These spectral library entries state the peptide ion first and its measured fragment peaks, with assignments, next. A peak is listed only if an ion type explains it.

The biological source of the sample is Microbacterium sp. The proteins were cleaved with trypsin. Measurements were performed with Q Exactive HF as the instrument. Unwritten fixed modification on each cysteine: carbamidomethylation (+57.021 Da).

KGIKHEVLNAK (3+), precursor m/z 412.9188
• 110.071	33 Imm-H
• 129.102	100 y1-H2O
• 130.087	11 y1-NH3
• 147.112	24 y1
• 169.097	10 b2-NH3
• 218.149	8 y2
• 332.190	9 y3
• 445.275	12 y4
• 554.823	9 y10²⁺
• 673.386	11 y6
Confidence in the match: 99%